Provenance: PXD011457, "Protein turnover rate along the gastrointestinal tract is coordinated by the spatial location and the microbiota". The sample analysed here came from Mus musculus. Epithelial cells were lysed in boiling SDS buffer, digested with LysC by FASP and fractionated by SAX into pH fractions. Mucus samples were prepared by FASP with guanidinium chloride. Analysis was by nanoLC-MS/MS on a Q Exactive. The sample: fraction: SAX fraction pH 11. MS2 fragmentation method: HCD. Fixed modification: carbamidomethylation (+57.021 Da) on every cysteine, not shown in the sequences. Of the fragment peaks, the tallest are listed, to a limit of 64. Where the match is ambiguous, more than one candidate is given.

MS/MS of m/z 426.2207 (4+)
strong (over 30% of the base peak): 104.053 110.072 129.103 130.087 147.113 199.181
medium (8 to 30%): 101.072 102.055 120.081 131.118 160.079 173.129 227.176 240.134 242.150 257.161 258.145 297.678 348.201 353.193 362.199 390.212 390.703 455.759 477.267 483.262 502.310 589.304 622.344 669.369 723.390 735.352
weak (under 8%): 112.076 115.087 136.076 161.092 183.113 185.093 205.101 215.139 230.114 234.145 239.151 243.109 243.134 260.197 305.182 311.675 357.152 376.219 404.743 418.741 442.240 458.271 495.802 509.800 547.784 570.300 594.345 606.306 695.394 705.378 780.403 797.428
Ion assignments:
  147.113 y1 +K
  376.219 y3 +TQ
  477.267 y4 +T
  606.306 y5 +E
  735.352 y6 +E
  129.103 y1-H2O
  130.087 y1-NH3
  257.161 y2-H2O
  258.145 y2-NH3
  205.101 a2
  458.271 internal TSIR
  101.072 imm(Q)
  102.055 imm(E)
  104.053 imm(M)
  110.072 imm(H)
Shortlist:
#1 MTSIRQHLEETTQK (90%)
Modifications: none
Molecular formula: C70H120N22O25S
Theoretical neutral mass: 1700.8516 Da
Error: +1.2 ppm
Bond coverage: 5 of 13
Protein match: Nucleoprotein TPR (Tpr, F6ZDS4)
Taxon: Mus musculus